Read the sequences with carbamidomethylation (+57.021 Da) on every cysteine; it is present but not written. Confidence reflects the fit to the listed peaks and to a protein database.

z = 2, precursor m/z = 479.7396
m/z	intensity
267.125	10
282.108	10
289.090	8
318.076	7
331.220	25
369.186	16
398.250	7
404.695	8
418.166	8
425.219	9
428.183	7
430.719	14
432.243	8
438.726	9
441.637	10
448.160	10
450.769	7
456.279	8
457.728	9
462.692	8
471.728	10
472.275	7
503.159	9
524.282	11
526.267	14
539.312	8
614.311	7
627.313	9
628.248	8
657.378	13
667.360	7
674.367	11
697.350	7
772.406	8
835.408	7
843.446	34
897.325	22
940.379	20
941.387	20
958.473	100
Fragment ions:
331.220: y(2)
526.267: y(4)-NH3
627.313: y(5)-NH3
628.248: b(6)
772.406: y(6)
843.446: y(7)
958.473: precursor
Suggested sequence: DAQTPDRR
Confidence: highly likely, 90%
Modifications: none
Elemental formula: C37H63N15O15
Mass error: +1.9 ppm
Matched intensity: 37%
Source protein: DUF2491 domain-containing protein (CCNA_02449, A0A0H3C9T3)

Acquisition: Sampled organism(s): Caulobacter vibrioides NA1000. Conditions of this sample: strain: NA1000; material: whole cells. Protease: trypsin. Measurements were performed with timsTOF Pro as the instrument.